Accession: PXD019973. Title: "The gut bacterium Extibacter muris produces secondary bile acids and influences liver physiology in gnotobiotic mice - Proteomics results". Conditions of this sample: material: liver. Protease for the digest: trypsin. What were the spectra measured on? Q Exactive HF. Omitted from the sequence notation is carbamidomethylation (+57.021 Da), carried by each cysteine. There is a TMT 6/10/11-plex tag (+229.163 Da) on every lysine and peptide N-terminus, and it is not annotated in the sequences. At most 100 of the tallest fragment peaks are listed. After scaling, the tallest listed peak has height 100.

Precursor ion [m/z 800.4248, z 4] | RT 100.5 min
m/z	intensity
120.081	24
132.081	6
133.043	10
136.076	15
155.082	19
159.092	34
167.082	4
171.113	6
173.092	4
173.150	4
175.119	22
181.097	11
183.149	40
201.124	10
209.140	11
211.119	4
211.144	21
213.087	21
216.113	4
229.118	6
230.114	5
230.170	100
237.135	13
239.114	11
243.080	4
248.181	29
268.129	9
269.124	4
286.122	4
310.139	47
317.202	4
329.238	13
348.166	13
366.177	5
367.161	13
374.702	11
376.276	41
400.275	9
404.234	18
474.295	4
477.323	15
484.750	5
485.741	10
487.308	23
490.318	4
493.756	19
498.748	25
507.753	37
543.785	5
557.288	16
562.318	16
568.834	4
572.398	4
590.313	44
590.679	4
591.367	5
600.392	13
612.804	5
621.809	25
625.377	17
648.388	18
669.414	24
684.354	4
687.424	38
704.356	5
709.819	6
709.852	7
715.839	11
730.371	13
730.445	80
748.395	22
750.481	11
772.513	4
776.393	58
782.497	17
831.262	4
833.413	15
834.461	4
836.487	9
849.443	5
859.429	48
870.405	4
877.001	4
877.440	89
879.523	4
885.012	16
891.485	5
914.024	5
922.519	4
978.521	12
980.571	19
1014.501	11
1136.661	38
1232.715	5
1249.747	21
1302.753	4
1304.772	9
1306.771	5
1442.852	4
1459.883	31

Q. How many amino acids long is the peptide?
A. The peptide is 24 residues long.

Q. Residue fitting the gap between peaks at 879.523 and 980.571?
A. The spacing comes out at 101.048. That corresponds to threonine (T), residue mass 101.048.

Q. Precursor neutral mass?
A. The calculation (m/z − 1.00728) × 4 returns 3197.670 Da.

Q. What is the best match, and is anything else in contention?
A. SSWWTHVEMGPPDPILGVTEAFKR
Confidence: confident, 99%

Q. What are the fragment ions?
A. intact tag at 230.17 | b5 at 877.44 | y11²⁺ at 730.45 | b4 at 776.39 | b5-H2O at 859.43 | internal-PPD at 310.14 | b3 at 590.31 | internal-PI-CO at 183.15 | y8 at 1136.66 | b6²⁺ at 507.75 | Imm-W at 159.09 | y11 at 1459.88 | b8²⁺ at 621.81 | b6-H2O²⁺ at 498.75 | Imm-F at 120.08 | y1 at 175.12 | a4 at 748.40 | internal-PI at 211.14 | y9 at 1249.75 | internal-PD at 213.09 | internal-GP at 155.08 | y6 at 980.57 | b2 at 404.23 | y9²⁺ at 625.38 | a3 at 562.32 | y14²⁺ at 885.01 | b7²⁺ at 557.29 | internal-HVE-H2O at 348.17 | internal-HV at 237.14 | internal-GPPD at 367.16 | b10²⁺ at 715.84 | internal-TH at 239.11 | internal-HV-CO at 209.14 | b6 at 1014.50 | y4 at 750.48 | internal-VT at 201.12 | y13²⁺ at 836.49 | internal-VE at 229.12 | internal-LG at 171.11 | a5 at 849.44 | internal-HVE at 366.18 | b8-H2O²⁺ at 612.80 | y9-NH3 at 1232.72 | b1 at 317.20 | internal-MGP at 286.12 | y8²⁺ at 568.83 | internal-TH-CO at 211.12 | y5 at 879.52 | b13²⁺ at 870.41 | y11-NH3 at 1442.85

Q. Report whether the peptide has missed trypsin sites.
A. 1 (after K23).